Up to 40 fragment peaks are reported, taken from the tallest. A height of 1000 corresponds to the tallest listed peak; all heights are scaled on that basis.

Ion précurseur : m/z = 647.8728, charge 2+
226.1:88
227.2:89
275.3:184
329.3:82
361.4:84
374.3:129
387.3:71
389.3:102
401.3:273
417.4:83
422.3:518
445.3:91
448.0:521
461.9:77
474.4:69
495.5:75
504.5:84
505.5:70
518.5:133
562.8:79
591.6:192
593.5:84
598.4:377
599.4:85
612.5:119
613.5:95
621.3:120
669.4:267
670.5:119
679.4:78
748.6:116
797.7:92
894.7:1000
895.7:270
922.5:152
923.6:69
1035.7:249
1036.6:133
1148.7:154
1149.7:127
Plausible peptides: {"LGDDPKAPQLIK": 0.99}
PTMs: none | Formula: C58H99N15O18 | Theoretical neutral mass: 1293.7293 Da | Mass error: +1.4 ppm | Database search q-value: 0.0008 | Order not fixed by the main ion series: P8-Q9
Interpreted peaks: y8 (894.7); y8(2+) (448.0); y5 (598.4); b4 (401.3); y8 M+1 (895.7); y6 (669.4); b10 (1035.7); y11(2+) (591.6); b11 (1148.7); b9 (922.5); b10 M+1 (1036.6); b10(2+) (518.5); b11 M+1 (1149.7); y6 M+1 (670.5); y7 (797.7); y5 M+1 (599.4); y10(2+) (562.8); b7-H2O (679.4); b9(2+) (461.9); b9 M+1 (923.6)

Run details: Digestion protease: trypsin. Tandem mass spectra were obtained on LTQ Orbitrap Velos. MS2 resolution: low (0.5 m/z tolerance).